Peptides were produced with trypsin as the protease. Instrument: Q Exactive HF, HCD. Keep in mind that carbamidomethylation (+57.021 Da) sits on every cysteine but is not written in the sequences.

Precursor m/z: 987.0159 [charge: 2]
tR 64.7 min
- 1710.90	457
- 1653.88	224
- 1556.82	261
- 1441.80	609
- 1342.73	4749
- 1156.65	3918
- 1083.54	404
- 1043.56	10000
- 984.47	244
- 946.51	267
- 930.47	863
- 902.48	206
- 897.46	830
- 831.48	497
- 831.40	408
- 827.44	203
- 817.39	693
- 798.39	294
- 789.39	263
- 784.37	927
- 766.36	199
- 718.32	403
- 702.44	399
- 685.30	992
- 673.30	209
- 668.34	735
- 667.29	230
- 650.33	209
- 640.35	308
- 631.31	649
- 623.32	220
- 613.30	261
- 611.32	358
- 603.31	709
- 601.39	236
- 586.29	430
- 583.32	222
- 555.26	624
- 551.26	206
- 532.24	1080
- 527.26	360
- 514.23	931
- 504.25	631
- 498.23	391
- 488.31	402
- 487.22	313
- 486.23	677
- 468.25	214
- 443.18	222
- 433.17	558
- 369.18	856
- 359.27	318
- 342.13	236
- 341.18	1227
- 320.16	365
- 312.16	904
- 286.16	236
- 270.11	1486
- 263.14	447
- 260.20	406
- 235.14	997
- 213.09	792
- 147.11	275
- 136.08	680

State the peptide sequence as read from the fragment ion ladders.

The precursor m/z of 987.0159 at charge 2+ translates to a neutral mass of 1972.017 Da.

The y-ion series, read from the C-terminus, with a start of 19.018 (water plus a proton):
y1 147.11: +128.09 = K
y2 260.20: +113.09 = L/I
y3 359.27: +99.07 = V
y4 488.31: +129.04 = E
y5 601.39: +113.08 = L/I
y6 702.44: +101.05 = T
y7 831.48: +129.04 = E
y8 946.51: +115.03 = D
y9 1043.56: +97.05 = P
y10 1156.65: +113.09 = L/I
y11 1342.73: +186.08 = W
y12 1441.80: +99.07 = V
y13 1556.82: +115.02 = D
y14 1653.88: +97.06 = P
y15 1710.90: +57.02 = G
Between the last y ion and the whole peptide (MH+): 262.12 = a mass that would fit V + Y

b ions in order from the N-terminus, measured from a proton (1.007):
b2 263.14: +262.13 = a mass that would fit V + Y
b3 320.16: +57.02 = G
b5 532.24: +212.08 = a mass that would fit D + P
b6 631.31: +99.07 = V
b7 817.39: +186.08 = W
b8 930.47: +113.08 = L/I

So far the sequence reads (262.13 Da)GPDVWLPDETLEVLK, with masses in place of the unread parts. L is written for L/I.

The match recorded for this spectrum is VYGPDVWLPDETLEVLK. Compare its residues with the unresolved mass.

VY accounts for the 262.13 gap (calc. 262.132).
The peptide's calculated mass is 1972.019 Da.

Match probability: 99%
Peak labels: y1 at 147.11 | y2 at 260.20 | y3 at 359.27 | y4 at 488.31 | y5 at 601.39 | y6 at 702.44 | y7 at 831.48 | y8 at 946.51 | y9 at 1043.56 | y10 at 1156.65 | y11 at 1342.73 | y12 at 1441.80 | y13 at 1556.82 | y14 at 1653.88 | y14^2 at 827.44 | y15 at 1710.90 | b2 at 263.14 | b3 at 320.16 | b5 at 532.24 | b6 at 631.31 | b7 at 817.39 | b8 at 930.47 | b5-18 at 514.23 | b6-18 at 613.30 | a2 at 235.14 | a5 at 504.25 | a6 at 603.31 | a7 at 789.39 | a8 at 902.48 | internal-PD at 213.09 | internal-GPD at 270.11 | internal-VW at 286.16 | internal-PDV at 312.16 | internal-PDE at 342.13 | internal-GPDV at 369.18 | internal-YGPD at 433.17 | internal-PDET at 443.18 | internal-PDVW at 498.23 | internal-PDVWL at 611.32 | internal-PDETLE at 685.30 | Y immonium at 136.08